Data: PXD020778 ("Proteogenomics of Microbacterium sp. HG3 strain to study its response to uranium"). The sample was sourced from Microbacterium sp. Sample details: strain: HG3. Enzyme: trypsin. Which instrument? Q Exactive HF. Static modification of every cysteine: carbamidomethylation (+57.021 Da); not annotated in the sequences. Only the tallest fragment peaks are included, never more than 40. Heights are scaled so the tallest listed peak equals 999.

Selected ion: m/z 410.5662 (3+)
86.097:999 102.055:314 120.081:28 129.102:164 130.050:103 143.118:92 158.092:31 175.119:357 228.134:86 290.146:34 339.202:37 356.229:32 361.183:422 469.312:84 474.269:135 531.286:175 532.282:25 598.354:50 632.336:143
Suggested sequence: KLNLETGLADR
Assignment confidence: 99%
Other candidates: nothing close
Formula: C52H92N16O18
Theoretical neutral mass: 1228.6776 Da
Explained intensity: 88%
Stretches of unproven order: K1-N3
Assignments:
86.097	imm(L/I)
361.183	y3
175.119	y1
102.055	imm(E)
531.286	y5
632.336	y6
474.269	y4
228.134	internal-LN
469.312	b4
598.354	b5
339.202	b3-NH3
290.146	y2
356.229	b3
158.092	y1-NH3